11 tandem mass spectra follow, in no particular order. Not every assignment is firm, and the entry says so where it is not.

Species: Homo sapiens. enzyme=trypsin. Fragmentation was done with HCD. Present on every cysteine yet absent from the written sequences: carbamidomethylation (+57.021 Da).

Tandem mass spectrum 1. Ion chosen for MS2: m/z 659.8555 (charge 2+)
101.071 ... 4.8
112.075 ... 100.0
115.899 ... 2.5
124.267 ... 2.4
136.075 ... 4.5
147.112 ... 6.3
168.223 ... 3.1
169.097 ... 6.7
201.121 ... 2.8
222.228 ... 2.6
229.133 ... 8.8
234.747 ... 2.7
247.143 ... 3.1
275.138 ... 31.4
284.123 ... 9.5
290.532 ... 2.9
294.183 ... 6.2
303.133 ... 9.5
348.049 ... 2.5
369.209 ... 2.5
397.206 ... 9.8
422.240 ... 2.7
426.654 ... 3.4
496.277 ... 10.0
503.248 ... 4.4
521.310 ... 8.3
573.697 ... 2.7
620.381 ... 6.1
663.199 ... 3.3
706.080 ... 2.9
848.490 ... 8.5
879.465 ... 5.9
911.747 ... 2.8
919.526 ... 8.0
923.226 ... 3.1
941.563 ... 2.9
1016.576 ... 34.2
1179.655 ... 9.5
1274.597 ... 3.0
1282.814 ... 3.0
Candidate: [+42.0106]-PYPADIVVQFK 0.99
Calculated mass: 1317.6969 Da
Mass error: -0.3 ppm
Order not fixed by the main ion series: D5-I6
Assignments: 101.071 is immonium Q | 112.075 is a1 | 136.075 is immonium Y | 147.112 is y1 | 169.097 is int. PA | 275.138 is a2 | 284.123 is int. PAD | 294.183 is y2 | 303.133 is b2 | 397.206 is int. PADI | 422.240 is y3 | 496.277 is int. PADIV | 521.310 is y4 | 620.381 is y5 | 848.490 is y7 | 879.465 is b8-H2O | 919.526 is y8 | 1016.576 is y9 | 1179.655 is y10

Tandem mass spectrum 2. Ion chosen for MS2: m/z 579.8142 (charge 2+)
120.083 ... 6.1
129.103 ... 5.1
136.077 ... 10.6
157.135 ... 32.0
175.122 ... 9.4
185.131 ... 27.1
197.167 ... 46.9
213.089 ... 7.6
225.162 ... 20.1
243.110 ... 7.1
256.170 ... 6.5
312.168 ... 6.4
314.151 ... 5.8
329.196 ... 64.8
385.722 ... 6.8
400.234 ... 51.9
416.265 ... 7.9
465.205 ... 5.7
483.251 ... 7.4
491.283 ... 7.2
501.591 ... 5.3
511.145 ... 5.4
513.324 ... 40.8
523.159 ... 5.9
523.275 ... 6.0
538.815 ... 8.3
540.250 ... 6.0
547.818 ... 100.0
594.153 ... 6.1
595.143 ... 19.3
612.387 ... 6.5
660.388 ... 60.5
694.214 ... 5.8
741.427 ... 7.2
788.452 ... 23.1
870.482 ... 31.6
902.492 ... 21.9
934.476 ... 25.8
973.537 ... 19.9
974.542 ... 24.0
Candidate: ALANQFLAPGR with an M+1 precursor 0.90
Calculated mass: 1156.6353 Da
Order not fixed by the main ion series: A1-L2, P9-G10
Assignments: 120.083 is immonium F | 157.135 is a2 | 175.122 is y1 | 185.131 is b2 | 243.110 is int. NQ | 256.170 is b3 | 312.168 is y3-NH3 | 314.151 is int. ANQ | 329.196 is y3 | 400.234 is y4 | 513.324 is y5 | 660.388 is y6 | 788.452 is y7 | 902.492 is y8 | 973.537 is y9 | 974.542 is y9 iso1

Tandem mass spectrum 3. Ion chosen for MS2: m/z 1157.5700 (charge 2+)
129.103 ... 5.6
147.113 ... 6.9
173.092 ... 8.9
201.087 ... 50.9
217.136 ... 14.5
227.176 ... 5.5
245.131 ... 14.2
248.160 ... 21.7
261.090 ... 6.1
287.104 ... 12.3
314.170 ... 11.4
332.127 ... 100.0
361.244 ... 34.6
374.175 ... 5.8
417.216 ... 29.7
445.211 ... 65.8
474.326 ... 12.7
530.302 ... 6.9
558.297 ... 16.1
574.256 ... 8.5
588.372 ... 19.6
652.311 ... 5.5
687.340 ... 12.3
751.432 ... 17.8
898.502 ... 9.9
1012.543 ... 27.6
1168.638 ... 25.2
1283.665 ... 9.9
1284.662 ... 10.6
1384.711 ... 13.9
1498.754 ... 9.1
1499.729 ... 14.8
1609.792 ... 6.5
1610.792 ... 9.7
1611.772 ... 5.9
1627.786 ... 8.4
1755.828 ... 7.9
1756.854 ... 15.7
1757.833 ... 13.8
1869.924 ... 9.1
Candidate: AEMIIEQN[+0.9840]TDGVNFYNILTK 0.80 / AEMIIEQ[+0.9840]NTDGVNFYNILTK 0.20
Assignments under the best match: 129.103 is y1-H2O | 147.113 is y1 | 173.092 is a2 | 201.087 is b2 | 217.136 is int. MI-CO | 227.176 is int. II | 245.131 is int. MI | 248.160 is y2 | 261.090 is int. EM | 332.127 is b3 | 361.244 is y3 | 374.175 is int. EMI | 417.216 is a4 | 445.211 is b4 | 474.326 is y4 | 530.302 is a5 | 558.297 is b5 | 588.372 is y5 | 687.340 is b6 | 751.432 is y6 | 898.502 is y7 | 1012.543 is y8 | 1168.638 is y10 | 1283.665 is y11 | 1284.662 is y11 iso1 | 1384.711 is y12 | 1499.729 is y13 | 1609.792 is y14-H2O | 1610.792 is y14-H2O iso1 | 1627.786 is y14 | 1756.854 is y15 | 1869.924 is y16

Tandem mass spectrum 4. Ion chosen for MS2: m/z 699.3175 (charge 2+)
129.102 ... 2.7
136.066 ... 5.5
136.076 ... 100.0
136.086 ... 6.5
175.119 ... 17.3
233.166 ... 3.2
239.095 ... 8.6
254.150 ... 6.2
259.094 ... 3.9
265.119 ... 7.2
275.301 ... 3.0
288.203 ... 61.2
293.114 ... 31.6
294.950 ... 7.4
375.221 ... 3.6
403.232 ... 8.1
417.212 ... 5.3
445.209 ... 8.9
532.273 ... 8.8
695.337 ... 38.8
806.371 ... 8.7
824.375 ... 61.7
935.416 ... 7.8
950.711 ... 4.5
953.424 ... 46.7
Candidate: [-17.0265]-QGIYEEYEDIR 0.99
Calculated mass: 1396.6147 Da
Mass error: +4.1 ppm
Order not fixed by the main ion series: Q1-Y4
Assignments: 136.076 is immonium Y | 175.119 is y1 | 254.150 is a3 | 259.094 is int. EE | 265.119 is b3-NH3 | 288.203 is y2 | 293.114 is int. YE | 403.232 is y3 | 417.212 is a4 | 445.209 is b4 | 532.273 is y4 | 695.337 is y5 | 806.371 is y6-H2O | 824.375 is y6 | 935.416 is y7-H2O | 953.424 is y7

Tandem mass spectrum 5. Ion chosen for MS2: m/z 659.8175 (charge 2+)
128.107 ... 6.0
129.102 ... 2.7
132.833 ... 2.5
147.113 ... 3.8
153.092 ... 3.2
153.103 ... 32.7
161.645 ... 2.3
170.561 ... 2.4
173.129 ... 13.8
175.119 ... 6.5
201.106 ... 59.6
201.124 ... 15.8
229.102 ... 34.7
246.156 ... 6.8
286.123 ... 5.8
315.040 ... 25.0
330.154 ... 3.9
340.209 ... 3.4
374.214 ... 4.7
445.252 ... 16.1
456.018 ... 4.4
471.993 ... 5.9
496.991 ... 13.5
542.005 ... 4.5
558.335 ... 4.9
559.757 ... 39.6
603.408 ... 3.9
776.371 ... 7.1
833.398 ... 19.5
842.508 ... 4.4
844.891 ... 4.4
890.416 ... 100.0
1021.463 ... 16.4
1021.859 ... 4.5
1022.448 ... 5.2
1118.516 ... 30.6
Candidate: VTPMGGGCLAQ[+0.9840]AR 0.99
Calculated mass: 1317.6169 Da
Mass error: +2.7 ppm
Order not fixed by the main ion series: V1-T2, G7-Q11
Assignments: 173.129 is a2 | 175.119 is y1 | 201.106 is int. PM-CO | 201.124 is b2 | 229.102 is int. PM | 246.156 is y2 | 286.123 is int. PMG | 559.757 is y11 2+ | 776.371 is y7 | 833.398 is y8 | 890.416 is y9 | 1021.463 is y10 | 1118.516 is y11

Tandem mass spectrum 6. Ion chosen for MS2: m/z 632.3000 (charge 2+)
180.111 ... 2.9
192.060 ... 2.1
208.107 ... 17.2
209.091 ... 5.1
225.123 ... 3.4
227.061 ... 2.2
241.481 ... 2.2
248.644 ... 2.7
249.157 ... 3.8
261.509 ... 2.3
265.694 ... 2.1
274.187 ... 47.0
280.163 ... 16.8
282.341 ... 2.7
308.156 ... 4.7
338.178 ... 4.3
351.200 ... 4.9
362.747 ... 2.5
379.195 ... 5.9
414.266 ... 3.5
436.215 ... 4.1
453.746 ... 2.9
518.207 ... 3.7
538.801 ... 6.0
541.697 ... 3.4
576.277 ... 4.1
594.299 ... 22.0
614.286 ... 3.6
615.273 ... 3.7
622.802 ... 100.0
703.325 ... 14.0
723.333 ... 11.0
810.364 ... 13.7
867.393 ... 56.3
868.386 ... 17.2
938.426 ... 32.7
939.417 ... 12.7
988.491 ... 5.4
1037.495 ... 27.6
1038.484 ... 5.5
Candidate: Q[+0.9840]PVAGSEGAQYR 0.70 / QPVAGSEGAQYR with an M+1 precursor 0.25
Assignments under the best match: 209.091 is b2-H2O | 308.156 is b3-H2O | 338.178 is y2 | 379.195 is b4-H2O | 436.215 is b5-H2O | 594.299 is y5 | 723.333 is y6 | 810.364 is y7 | 867.393 is y8 | 938.426 is y9 | 1037.495 is y10

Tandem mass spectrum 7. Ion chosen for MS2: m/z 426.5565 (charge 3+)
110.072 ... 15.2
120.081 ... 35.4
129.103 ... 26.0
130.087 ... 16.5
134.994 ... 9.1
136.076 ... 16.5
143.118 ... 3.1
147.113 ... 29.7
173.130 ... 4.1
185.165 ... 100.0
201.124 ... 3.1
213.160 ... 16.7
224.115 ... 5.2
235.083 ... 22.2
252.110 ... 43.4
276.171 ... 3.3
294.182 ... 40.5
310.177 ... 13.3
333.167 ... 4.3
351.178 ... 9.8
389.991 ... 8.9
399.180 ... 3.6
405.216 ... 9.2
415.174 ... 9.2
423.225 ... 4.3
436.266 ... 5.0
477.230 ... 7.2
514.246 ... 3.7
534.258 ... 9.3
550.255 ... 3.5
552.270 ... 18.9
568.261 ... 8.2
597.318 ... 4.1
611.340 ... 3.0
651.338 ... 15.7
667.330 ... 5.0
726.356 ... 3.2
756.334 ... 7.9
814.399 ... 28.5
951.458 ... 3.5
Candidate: [+43.0058]-LVSHFVEEFK 0.99
Calculated mass: 1276.6452 Da
Mass error: +1.9 ppm
Order not fixed by the main ion series: L1-F5
Assignments: 110.072 is immonium H | 120.081 is immonium F | 129.103 is a1 | 130.087 is y1-NH3 | 147.113 is y1 | 276.171 is y2-H2O | 294.182 is y2 | 405.216 is y3-H2O | 423.225 is y3 | 534.258 is y4-H2O | 552.270 is y4 | 651.338 is y5

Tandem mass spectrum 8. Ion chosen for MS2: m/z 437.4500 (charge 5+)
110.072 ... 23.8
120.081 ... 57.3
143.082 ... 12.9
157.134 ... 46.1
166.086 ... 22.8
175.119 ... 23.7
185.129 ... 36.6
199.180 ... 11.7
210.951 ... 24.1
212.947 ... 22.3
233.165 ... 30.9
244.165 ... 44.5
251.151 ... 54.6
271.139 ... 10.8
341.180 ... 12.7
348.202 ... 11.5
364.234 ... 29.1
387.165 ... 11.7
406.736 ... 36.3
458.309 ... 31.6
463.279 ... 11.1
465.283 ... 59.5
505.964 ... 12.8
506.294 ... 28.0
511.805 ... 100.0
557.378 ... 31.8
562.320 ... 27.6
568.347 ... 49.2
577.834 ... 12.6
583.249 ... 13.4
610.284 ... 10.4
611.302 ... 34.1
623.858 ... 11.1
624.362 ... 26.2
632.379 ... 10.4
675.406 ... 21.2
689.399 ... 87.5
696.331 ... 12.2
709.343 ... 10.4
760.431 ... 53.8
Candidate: LHLTPSQ[+0.9840]AAQLPLHLHLHR 0.60 / LHLTPSQAAQLPLHLHLHR with an M+1 precursor 0.30 / LHLTPSQAAQ[+0.9840]LPLHLHLHR 0.10
Assignments under the best match: 110.072 is immonium H | 175.119 is y1 | 251.151 is b2 | 271.139 is int. AAQ | 348.202 is int. PLH | 364.234 is b3 | 406.736 is y6 2+ | 463.279 is y7 2+ | 465.283 is b4 | 511.805 is y8 2+ | 562.320 is y4 | 568.347 is y9 2+ | 623.858 is y10-NH3 2+ | 632.379 is y10 2+ | 675.406 is y5

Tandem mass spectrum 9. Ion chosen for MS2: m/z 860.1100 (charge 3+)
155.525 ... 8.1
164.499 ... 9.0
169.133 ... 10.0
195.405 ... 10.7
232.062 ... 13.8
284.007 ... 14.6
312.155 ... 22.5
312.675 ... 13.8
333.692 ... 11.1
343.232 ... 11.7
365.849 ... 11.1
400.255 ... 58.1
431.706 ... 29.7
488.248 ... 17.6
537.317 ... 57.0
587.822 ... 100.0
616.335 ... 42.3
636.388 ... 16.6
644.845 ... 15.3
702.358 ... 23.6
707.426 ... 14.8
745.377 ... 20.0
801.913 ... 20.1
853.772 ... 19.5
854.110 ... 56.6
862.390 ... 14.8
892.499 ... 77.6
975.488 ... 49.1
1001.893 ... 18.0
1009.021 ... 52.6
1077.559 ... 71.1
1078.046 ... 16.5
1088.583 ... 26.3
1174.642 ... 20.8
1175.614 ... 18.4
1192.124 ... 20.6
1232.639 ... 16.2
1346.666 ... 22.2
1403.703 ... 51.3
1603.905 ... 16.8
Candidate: PVDLHGNEILSGGGGPGGAGQAVHGPVK with an M+1 precursor 0.90
Calculated mass: 2576.3095 Da
Order not fixed by the main ion series: P1-D3, L4-E8, G17-A19, G20-Q21, P26-K28
Assignments: 169.133 is a2 | 312.155 is b3 | 343.232 is y3 | 400.255 is y4 | 431.706 is b8 2+ | 488.248 is b9 2+ | 537.317 is y5 | 587.822 is y13 2+ | 616.335 is y14 2+ | 636.388 is y6 | 644.845 is y15 2+ | 702.358 is b15 2+ | 707.426 is y7 | 745.377 is y18 2+ | 801.913 is y19 2+ | 853.772 is parent-H2O 3+ | 854.110 is parent-NH3 3+ | 862.390 is b8 | 892.499 is y9 | 975.488 is b9 | 1077.559 is y12 | 1088.583 is b10 | 1174.642 is y13 | 1175.614 is b11 | 1232.639 is b12 | 1346.666 is b14 | 1403.703 is b15

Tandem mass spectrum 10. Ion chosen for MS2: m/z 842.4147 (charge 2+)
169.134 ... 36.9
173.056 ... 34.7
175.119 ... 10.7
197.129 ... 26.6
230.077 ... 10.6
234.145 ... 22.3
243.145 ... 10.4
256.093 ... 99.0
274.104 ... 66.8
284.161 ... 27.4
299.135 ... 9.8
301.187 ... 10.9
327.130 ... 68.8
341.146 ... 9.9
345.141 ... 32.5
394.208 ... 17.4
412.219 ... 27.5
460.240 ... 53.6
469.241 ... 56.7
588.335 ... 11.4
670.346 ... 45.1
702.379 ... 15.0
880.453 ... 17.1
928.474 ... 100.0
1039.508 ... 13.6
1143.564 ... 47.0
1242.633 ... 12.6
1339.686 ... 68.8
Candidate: [+43.0058]-ETAPVSQPENKPESK 0.99
Calculated mass: 1682.8111 Da
Mass error: +2.2 ppm
Order not fixed by the main ion series: S6-Q7, P8-E9, P12-E13, S14-K15
Assignments: 169.134 is int. PV-CO | 173.056 is b1 | 197.129 is int. PV | 234.145 is y2 | 243.145 is int. NK | 256.093 is b2-H2O | 274.104 is b2 | 284.161 is int. PVS | 327.130 is b3-H2O | 341.146 is int. PEN | 345.141 is b3 | 412.219 is int. PVSQ | 460.240 is y4 | 469.241 is int. PENK | 588.335 is y5 | 670.346 is y12 2+ | 702.379 is y6 | 928.474 is y8 | 1039.508 is y9-NH3 | 1143.564 is y10 | 1242.633 is y11 | 1339.686 is y12

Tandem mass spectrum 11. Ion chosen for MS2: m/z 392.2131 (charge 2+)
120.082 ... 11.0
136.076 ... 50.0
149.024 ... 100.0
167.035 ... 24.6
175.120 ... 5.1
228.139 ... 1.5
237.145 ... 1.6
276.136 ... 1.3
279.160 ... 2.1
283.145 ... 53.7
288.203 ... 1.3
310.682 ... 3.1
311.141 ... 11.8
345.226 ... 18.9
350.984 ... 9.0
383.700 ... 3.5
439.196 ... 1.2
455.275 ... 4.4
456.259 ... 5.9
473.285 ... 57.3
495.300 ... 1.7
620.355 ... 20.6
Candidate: YFQGIR 0.99
Calculated mass: 782.4075 Da
Mass error: +5.3 ppm
Order not fixed by the main ion series: none
Assignments: 120.082 is immonium F | 136.076 is immonium Y | 175.120 is y1 | 237.145 is y4 2+ | 276.136 is int. FQ | 283.145 is a2 | 288.203 is y2 | 310.682 is y5 2+ | 311.141 is b2 | 345.226 is y3 | 383.700 is parent-NH3 2+ | 439.196 is b3 | 455.275 is y4-H2O | 456.259 is y4-NH3 | 473.285 is y4 | 620.355 is y5